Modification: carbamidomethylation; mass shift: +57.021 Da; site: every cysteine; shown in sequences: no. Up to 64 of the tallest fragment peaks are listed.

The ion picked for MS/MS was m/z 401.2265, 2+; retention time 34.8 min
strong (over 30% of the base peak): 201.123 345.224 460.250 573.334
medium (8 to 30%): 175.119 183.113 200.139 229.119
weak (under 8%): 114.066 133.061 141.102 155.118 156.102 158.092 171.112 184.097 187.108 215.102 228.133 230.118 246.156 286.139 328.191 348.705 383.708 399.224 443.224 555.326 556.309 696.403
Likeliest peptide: N[+0.9840]ILDVAR (confidence 0.90); else N[+0.9840]LLDVAR (confidence 0.10)
Mods: deamidation on N1 | Chemical formula: C34H60N10O12 | Share of listed intensity explained: 83% | Backbone bonds with an ion: 5 of 6 | Measured neutral mass: 800.438 Da
Interpreted peaks (top candidate): 158.092: y1-NH3, 171.112: int. VA, 175.119: y1, 187.108: int. DV-CO, 201.123: a2, 215.102: int. DV, 229.119: b2, 246.156: y2, 286.139: int. DVA, 345.224: y3, 399.224: int. LDVA, 443.224: y4-NH3, 460.250: y4, 555.326: y5-H2O, 556.309: y5-NH3, 573.334: y5

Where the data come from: This sample is of Homo sapiens origin. The digesting enzyme was trypsin. Fragmentation used: HCD.